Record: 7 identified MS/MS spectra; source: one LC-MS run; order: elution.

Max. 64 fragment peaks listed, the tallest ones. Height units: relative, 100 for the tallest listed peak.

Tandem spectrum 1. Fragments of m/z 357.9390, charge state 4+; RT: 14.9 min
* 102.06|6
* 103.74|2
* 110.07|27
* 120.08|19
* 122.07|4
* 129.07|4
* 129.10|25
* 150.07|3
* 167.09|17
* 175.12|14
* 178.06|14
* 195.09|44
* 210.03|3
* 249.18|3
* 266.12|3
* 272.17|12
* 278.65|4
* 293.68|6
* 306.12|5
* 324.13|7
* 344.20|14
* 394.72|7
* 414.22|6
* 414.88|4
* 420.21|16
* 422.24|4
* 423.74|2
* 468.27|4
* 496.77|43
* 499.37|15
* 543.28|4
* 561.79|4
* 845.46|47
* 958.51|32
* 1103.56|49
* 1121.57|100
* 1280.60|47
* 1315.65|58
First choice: IGHEFGTTTGRPR, confident, 99%
Calculated monoisotopic mass: 1427.7270 Da; Mass error: -0.0 ppm; Cleavages seen: 10 of 12; Protein match: Adenylosuccinate synthetase (ACA1_182320, L8H841)
What each peak is:
* 102.06|6 E immonium
* 103.74|2 unknown
* 110.07|27 H immonium
* 120.08|19 F immonium
* 122.07|4 unknown
* 129.07|4 unknown
* 129.10|25 unknown
* 150.07|3 unknown
* 167.09|17 int GH-CO
* 175.12|14 y1
* 178.06|14 unknown
* 195.09|44 int GH
* 210.03|3 unknown
* 249.18|3 unknown
* 266.12|3 unknown
* 272.17|12 y2
* 278.65|4 unknown
* 293.68|6 y5(2+)
* 306.12|5 int GHE-H2O
* 324.13|7 int GHE
* 344.20|14 y6(2+)
* 394.72|7 y7(2+)
* 414.22|6 unknown
* 414.88|4 unknown
* 420.21|16 y11(3+)
* 422.24|4 unknown
* 423.74|2 unknown
* 468.27|4 y4-NH3
* 496.77|43 y9(2+)
* 499.37|15 unknown
* 543.28|4 unknown
* 561.79|4 unknown
* 845.46|47 y8
* 958.51|32 unknown
* 1103.56|49 y10-H2O
* 1121.57|100 y10
* 1280.60|47 unknown
* 1315.65|58 y12

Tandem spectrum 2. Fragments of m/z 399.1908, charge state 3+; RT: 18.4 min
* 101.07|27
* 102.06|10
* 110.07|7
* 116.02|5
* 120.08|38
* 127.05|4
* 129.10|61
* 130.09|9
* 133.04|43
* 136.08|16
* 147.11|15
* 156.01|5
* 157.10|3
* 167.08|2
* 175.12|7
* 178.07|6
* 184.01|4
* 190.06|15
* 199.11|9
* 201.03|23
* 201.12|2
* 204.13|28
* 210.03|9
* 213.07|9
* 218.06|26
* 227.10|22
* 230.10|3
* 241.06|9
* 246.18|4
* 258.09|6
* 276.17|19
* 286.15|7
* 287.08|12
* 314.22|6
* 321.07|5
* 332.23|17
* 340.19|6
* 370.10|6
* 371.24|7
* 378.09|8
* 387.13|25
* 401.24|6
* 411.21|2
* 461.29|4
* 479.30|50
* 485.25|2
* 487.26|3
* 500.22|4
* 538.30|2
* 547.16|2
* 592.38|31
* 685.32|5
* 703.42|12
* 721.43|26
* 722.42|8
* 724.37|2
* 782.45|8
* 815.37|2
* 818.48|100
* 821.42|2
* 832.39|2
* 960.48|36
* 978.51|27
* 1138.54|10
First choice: GC(cam)C(cam)PEIFKGK, confident, 99%
Calculated monoisotopic mass: 1194.5526 Da; Mass error: -1.7 ppm; Cleavages seen: 9 of 9; Protein match: Uncharacterized protein (ACA1_188370, L8GRT8)
What each peak is:
* 101.07|27 unknown
* 102.06|10 E immonium
* 110.07|7 unknown
* 116.02|5 unknown
* 120.08|38 F immonium
* 127.05|4 unknown
* 129.10|61 y1-H2O
* 130.09|9 y1-NH3
* 133.04|43 C(cam) immonium
* 136.08|16 unknown
* 147.11|15 y1
* 156.01|5 unknown
* 157.10|3 unknown
* 167.08|2 unknown
* 175.12|7 unknown
* 178.07|6 unknown
* 184.01|4 unknown
* 190.06|15 a2
* 199.11|9 int PE-CO
* 201.03|23 unknown
* 201.12|2 unknown
* 204.13|28 y2
* 210.03|9 unknown
* 213.07|9 unknown
* 218.06|26 b2
* 227.10|22 int PE
* 230.10|3 int C(cam)P-CO
* 241.06|9 unknown
* 246.18|4 unknown
* 258.09|6 int C(cam)P
* 276.17|19 int FK
* 286.15|7 unknown
* 287.08|12 unknown
* 314.22|6 y3-H2O
* 321.07|5 int C(cam)C(cam)
* 332.23|17 y3
* 340.19|6 int PEI
* 370.10|6 unknown
* 371.24|7 unknown
* 378.09|8 b3
* 387.13|25 int C(cam)PE
* 401.24|6 unknown
* 411.21|2 unknown
* 461.29|4 y4-H2O
* 479.30|50 y4
* 485.25|2 unknown
* 487.26|3 int PEIF
* 500.22|4 int C(cam)PEI
* 538.30|2 unknown
* 547.16|2 int C(cam)C(cam)PE
* 592.38|31 y5
* 685.32|5 unknown
* 703.42|12 y6-H2O
* 721.43|26 y6
* 722.42|8 unknown
* 724.37|2 unknown
* 782.45|8 unknown
* 815.37|2 unknown
* 818.48|100 y7
* 821.42|2 unknown
* 832.39|2 unknown
* 960.48|36 unknown
* 978.51|27 y8
* 1138.54|10 y9

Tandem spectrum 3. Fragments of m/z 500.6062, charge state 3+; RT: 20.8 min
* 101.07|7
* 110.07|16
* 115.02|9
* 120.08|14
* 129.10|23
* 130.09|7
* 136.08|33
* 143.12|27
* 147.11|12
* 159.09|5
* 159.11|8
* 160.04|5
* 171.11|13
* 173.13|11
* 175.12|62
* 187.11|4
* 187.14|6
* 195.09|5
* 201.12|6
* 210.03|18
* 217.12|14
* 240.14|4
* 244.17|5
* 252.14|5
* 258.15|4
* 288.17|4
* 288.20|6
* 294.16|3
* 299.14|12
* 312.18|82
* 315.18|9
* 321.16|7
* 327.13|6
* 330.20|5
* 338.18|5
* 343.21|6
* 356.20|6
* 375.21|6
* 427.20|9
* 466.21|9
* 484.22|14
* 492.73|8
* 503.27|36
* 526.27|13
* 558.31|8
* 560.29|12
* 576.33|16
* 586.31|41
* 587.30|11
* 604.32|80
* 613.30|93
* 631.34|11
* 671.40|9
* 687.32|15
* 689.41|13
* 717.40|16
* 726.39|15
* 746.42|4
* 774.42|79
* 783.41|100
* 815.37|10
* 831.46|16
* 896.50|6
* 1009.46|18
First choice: RFAQTIGISVDHR, confident, 99%
Calculated monoisotopic mass: 1498.8005 Da; Mass error: -2.5 ppm; Cleavages seen: 10 of 12; Protein match: 60S ribosomal protein L13 (ACA1_059460, L8GVI2)
What each peak is:
* 101.07|7 Q immonium
* 110.07|16 H immonium
* 115.02|9 unknown
* 120.08|14 F immonium
* 129.10|23 unknown
* 130.09|7 unknown
* 136.08|33 unknown
* 143.12|27 int IG-CO
* 147.11|12 unknown
* 159.09|5 unknown
* 159.11|8 int SV-CO
* 160.04|5 unknown
* 171.11|13 int IG
* 173.13|11 int IS-CO
* 175.12|62 y1
* 187.11|4 int SV
* 187.14|6 unknown
* 195.09|5 unknown
* 201.12|6 int IS
* 210.03|18 unknown
* 217.12|14 unknown
* 240.14|4 int GIS-H2O
* 244.17|5 unknown
* 252.14|5 b4(2+)
* 258.15|4 int GIS
* 288.17|4 unknown
* 288.20|6 unknown
* 294.16|3 unknown
* 299.14|12 unknown
* 312.18|82 y2
* 315.18|9 unknown
* 321.16|7 unknown
* 327.13|6 unknown
* 330.20|5 unknown
* 338.18|5 unknown
* 343.21|6 unknown
* 356.20|6 unknown
* 375.21|6 b3
* 427.20|9 y3
* 466.21|9 unknown
* 484.22|14 unknown
* 492.73|8 unknown
* 503.27|36 b4
* 526.27|13 y4
* 558.31|8 unknown
* 560.29|12 unknown
* 576.33|16 a5
* 586.31|41 b5-H2O
* 587.30|11 unknown
* 604.32|80 b5
* 613.30|93 y5
* 631.34|11 unknown
* 671.40|9 unknown
* 687.32|15 unknown
* 689.41|13 a6
* 717.40|16 b6
* 726.39|15 y6
* 746.42|4 unknown
* 774.42|79 b7
* 783.41|100 y7
* 815.37|10 unknown
* 831.46|16 unknown
* 896.50|6 y8
* 1009.46|18 unknown

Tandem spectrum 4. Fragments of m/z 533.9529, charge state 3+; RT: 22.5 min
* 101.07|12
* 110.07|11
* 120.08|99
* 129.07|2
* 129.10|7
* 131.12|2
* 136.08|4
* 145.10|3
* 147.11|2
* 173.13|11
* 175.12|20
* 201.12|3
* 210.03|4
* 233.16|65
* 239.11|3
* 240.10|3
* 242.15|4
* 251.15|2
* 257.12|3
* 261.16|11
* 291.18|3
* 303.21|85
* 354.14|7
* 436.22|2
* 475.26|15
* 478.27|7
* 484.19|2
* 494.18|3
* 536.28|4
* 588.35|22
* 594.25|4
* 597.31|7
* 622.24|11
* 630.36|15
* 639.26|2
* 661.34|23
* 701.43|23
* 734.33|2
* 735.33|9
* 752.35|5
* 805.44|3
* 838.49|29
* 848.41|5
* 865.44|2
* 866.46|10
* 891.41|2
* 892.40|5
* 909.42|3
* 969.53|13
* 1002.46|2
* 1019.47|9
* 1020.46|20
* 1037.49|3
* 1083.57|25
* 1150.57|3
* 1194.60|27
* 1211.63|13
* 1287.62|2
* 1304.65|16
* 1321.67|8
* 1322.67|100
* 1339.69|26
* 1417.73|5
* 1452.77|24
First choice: FLQQNMHLLGDKR, confident, 99%
Calculated monoisotopic mass: 1598.8351 Da; Mass error: +1.1 ppm; Cleavages seen: 11 of 12; Protein match: CBS domain containing protein (ACA1_382260, L8GVX6)
What each peak is:
* 101.07|12 Q immonium
* 110.07|11 H immonium
* 120.08|99 F immonium
* 129.07|2 unknown
* 129.10|7 unknown
* 131.12|2 unknown
* 136.08|4 unknown
* 145.10|3 unknown
* 147.11|2 unknown
* 173.13|11 unknown
* 175.12|20 y1
* 201.12|3 unknown
* 210.03|4 unknown
* 233.16|65 a2
* 239.11|3 unknown
* 240.10|3 unknown
* 242.15|4 int LQ
* 251.15|2 int HL
* 257.12|3 int QQ
* 261.16|11 b2
* 291.18|3 unknown
* 303.21|85 y2
* 354.14|7 unknown
* 436.22|2 unknown
* 475.26|15 y4
* 478.27|7 unknown
* 484.19|2 unknown
* 494.18|3 unknown
* 536.28|4 unknown
* 588.35|22 y5
* 594.25|4 unknown
* 597.31|7 y10-H2O(2+)
* 622.24|11 unknown
* 630.36|15 unknown
* 639.26|2 unknown
* 661.34|23 y11-H2O(2+)
* 701.43|23 y6
* 734.33|2 unknown
* 735.33|9 unknown
* 752.35|5 unknown
* 805.44|3 unknown
* 838.49|29 y7
* 848.41|5 unknown
* 865.44|2 unknown
* 866.46|10 unknown
* 891.41|2 unknown
* 892.40|5 unknown
* 909.42|3 unknown
* 969.53|13 y8
* 1002.46|2 unknown
* 1019.47|9 unknown
* 1020.46|20 unknown
* 1037.49|3 unknown
* 1083.57|25 y9
* 1150.57|3 unknown
* 1194.60|27 y10-NH3
* 1211.63|13 y10
* 1287.62|2 unknown
* 1304.65|16 unknown
* 1321.67|8 y11-H2O
* 1322.67|100 y11-NH3
* 1339.69|26 y11
* 1417.73|5 unknown
* 1452.77|24 y12

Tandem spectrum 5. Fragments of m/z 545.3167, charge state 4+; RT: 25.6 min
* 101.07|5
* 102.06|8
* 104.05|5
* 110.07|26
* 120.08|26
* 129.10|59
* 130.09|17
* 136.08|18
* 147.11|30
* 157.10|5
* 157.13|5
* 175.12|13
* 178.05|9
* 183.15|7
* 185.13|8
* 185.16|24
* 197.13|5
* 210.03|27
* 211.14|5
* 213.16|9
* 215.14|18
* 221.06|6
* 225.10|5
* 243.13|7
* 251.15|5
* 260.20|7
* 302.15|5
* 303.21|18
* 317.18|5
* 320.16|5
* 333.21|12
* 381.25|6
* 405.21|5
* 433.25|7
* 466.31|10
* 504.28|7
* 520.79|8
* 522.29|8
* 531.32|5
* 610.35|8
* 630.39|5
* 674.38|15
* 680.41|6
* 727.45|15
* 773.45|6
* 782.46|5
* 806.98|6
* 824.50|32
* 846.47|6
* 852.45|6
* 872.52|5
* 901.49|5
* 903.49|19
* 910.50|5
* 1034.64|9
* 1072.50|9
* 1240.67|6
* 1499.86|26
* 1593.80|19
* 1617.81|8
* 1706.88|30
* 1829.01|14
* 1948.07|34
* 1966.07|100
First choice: VLHSELGEDKFRPSPLLIK, fairly confident, 90%
Calculated monoisotopic mass: 2177.2208 Da; Mass error: +7.7 ppm; Cleavages seen: 6 of 18; Protein match: 3hydroxyacyl-CoA dehydrogenase (ACA1_384840, L8HAK4)
What each peak is:
* 101.07|5 unknown
* 102.06|8 E immonium
* 104.05|5 unknown
* 110.07|26 H immonium
* 120.08|26 F immonium
* 129.10|59 y1-H2O
* 130.09|17 y1-NH3
* 136.08|18 unknown
* 147.11|30 y1
* 157.10|5 unknown
* 157.13|5 unknown
* 175.12|13 unknown
* 178.05|9 unknown
* 183.15|7 int PL-CO
* 185.13|8 unknown
* 185.16|24 a2
* 197.13|5 unknown
* 210.03|27 unknown
* 211.14|5 int PL
* 213.16|9 b2
* 215.14|18 int EL-CO
* 221.06|6 unknown
* 225.10|5 int HS
* 243.13|7 int EL
* 251.15|5 int LH
* 260.20|7 y2
* 302.15|5 unknown
* 303.21|18 unknown
* 317.18|5 unknown
* 320.16|5 unknown
* 333.21|12 unknown
* 381.25|6 unknown
* 405.21|5 unknown
* 433.25|7 unknown
* 466.31|10 unknown
* 504.28|7 unknown
* 520.79|8 unknown
* 522.29|8 unknown
* 531.32|5 unknown
* 610.35|8 y16(3+)
* 630.39|5 unknown
* 674.38|15 unknown
* 680.41|6 unknown
* 727.45|15 unknown
* 773.45|6 unknown
* 782.46|5 unknown
* 806.98|6 y14(2+)
* 824.50|32 unknown
* 846.47|6 unknown
* 852.45|6 unknown
* 872.52|5 unknown
* 901.49|5 unknown
* 903.49|19 unknown
* 910.50|5 unknown
* 1034.64|9 unknown
* 1072.50|9 unknown
* 1240.67|6 unknown
* 1499.86|26 y13
* 1593.80|19 unknown
* 1617.81|8 unknown
* 1706.88|30 unknown
* 1829.01|14 y16
* 1948.07|34 y17-H2O
* 1966.07|100 y17

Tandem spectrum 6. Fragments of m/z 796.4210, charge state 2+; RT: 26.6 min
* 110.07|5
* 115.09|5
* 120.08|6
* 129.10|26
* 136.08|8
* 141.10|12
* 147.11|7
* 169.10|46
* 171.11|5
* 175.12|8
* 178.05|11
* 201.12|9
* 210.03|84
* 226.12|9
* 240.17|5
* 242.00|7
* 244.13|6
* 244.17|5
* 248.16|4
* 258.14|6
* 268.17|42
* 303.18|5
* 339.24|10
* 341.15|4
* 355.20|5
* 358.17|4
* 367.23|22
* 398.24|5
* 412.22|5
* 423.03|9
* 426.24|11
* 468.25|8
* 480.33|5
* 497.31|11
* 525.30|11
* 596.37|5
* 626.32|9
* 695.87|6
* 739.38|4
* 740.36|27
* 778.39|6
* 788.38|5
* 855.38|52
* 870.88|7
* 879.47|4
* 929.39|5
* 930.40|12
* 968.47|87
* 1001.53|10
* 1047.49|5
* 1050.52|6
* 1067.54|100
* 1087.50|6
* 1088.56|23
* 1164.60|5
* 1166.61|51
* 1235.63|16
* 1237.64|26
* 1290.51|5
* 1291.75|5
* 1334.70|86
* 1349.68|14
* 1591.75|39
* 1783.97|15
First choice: SGLPAVVIDNGTGYTK, confident, 99%
Calculated monoisotopic mass: 1590.8253 Da; Mass error: +1.3 ppm; Cleavages seen: 11 of 15; Protein match: Actinrelated protein 3, putative (ACA1_396540, L8HDK5)
What each peak is:
* 110.07|5 unknown
* 115.09|5 unknown
* 120.08|6 unknown
* 129.10|26 y1-H2O
* 136.08|8 Y immonium
* 141.10|12 int PA-CO
* 147.11|7 y1
* 169.10|46 int PA
* 171.11|5 int GL
* 175.12|8 unknown
* 178.05|11 unknown
* 201.12|9 unknown
* 210.03|84 unknown
* 226.12|9 unknown
* 240.17|5 unknown
* 242.00|7 unknown
* 244.13|6 unknown
* 244.17|5 unknown
* 248.16|4 y2
* 258.14|6 b3
* 268.17|42 int GLP
* 303.18|5 unknown
* 339.24|10 unknown
* 341.15|4 unknown
* 355.20|5 b4
* 358.17|4 unknown
* 367.23|22 int PAVV
* 398.24|5 a5
* 412.22|5 unknown
* 423.03|9 unknown
* 426.24|11 b5
* 468.25|8 y4
* 480.33|5 unknown
* 497.31|11 a6
* 525.30|11 b6
* 596.37|5 unknown
* 626.32|9 y6
* 695.87|6 unknown
* 739.38|4 unknown
* 740.36|27 y7
* 778.39|6 unknown
* 788.38|5 unknown
* 855.38|52 y8
* 870.88|7 unknown
* 879.47|4 unknown
* 929.39|5 unknown
* 930.40|12 unknown
* 968.47|87 y9
* 1001.53|10 unknown
* 1047.49|5 unknown
* 1050.52|6 y10-NH3
* 1067.54|100 y10
* 1087.50|6 unknown
* 1088.56|23 unknown
* 1164.60|5 b13-NH3
* 1166.61|51 y11
* 1235.63|16 unknown
* 1237.64|26 y12
* 1290.51|5 unknown
* 1291.75|5 unknown
* 1334.70|86 y13
* 1349.68|14 unknown
* 1591.75|39 unknown
* 1783.97|15 unknown

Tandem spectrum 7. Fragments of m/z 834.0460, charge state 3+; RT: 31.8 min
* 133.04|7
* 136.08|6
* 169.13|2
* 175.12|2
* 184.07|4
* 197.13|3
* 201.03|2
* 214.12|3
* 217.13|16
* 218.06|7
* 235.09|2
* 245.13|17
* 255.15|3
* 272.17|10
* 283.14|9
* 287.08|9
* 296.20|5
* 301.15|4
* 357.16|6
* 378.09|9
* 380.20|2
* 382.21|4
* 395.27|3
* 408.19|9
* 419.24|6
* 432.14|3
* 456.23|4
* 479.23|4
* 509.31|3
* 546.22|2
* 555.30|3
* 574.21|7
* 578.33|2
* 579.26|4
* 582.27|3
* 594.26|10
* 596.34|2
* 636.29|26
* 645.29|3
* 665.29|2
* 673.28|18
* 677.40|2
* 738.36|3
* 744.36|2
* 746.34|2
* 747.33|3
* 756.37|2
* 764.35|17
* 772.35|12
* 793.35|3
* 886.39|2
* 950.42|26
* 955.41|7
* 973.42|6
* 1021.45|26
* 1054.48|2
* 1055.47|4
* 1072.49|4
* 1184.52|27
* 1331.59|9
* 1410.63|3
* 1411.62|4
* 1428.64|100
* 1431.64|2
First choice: GC(cam)C(cam)PVVVNSVPFYADAQGC(cam)FPR, confident, 99%
Calculated monoisotopic mass: 2499.1134 Da; Mass error: +1.1 ppm; Cleavages seen: 17 of 21; Protein match: Uncharacterized protein (ACA1_074730, L8HHH3)
What each peak is:
* 133.04|7 C(cam) immonium
* 136.08|6 Y immonium
* 169.13|2 int PV-CO
* 175.12|2 y1
* 184.07|4 unknown
* 197.13|3 int PV
* 201.03|2 unknown
* 214.12|3 int VN
* 217.13|16 int PF-CO
* 218.06|7 b2
* 235.09|2 unknown
* 245.13|17 int PF
* 255.15|3 y2-NH3
* 272.17|10 y2
* 283.14|9 int VNS-H2O
* 287.08|9 unknown
* 296.20|5 int PVV
* 301.15|4 int VNS
* 357.16|6 int C(cam)PV
* 378.09|9 b3
* 380.20|2 unknown
* 382.21|4 unknown
* 395.27|3 int PVVV
* 408.19|9 int PFY
* 419.24|6 y3
* 432.14|3 unknown
* 456.23|4 int C(cam)PVV
* 479.23|4 int PFYA
* 509.31|3 int PVVVN
* 546.22|2 a5
* 555.30|3 unknown
* 574.21|7 b5
* 578.33|2 unknown
* 579.26|4 unknown
* 582.27|3 unknown
* 594.26|10 int PFYAD
* 596.34|2 int PVVVNS
* 636.29|26 y5
* 645.29|3 a6
* 665.29|2 int PFYADA
* 673.28|18 b6
* 677.40|2 unknown
* 738.36|3 unknown
* 744.36|2 a7
* 746.34|2 unknown
* 747.33|3 y6-NH3
* 756.37|2 unknown
* 764.35|17 y6
* 772.35|12 b7
* 793.35|3 unknown
* 886.39|2 b8
* 950.42|26 y8
* 955.41|7 b9-H2O
* 973.42|6 b9
* 1021.45|26 y9
* 1054.48|2 b10-H2O
* 1055.47|4 b10-NH3
* 1072.49|4 b10
* 1184.52|27 y10
* 1331.59|9 y11
* 1410.63|3 y12-H2O
* 1411.62|4 y12-NH3
* 1428.64|100 y12
* 1431.64|2 unknown

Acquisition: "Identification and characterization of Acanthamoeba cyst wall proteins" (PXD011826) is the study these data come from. Species: Acanthamoeba castellanii str. Neff. Sample details: strain: Neff; material: purified mature cyst walls. Proteolytic enzyme: trypsin.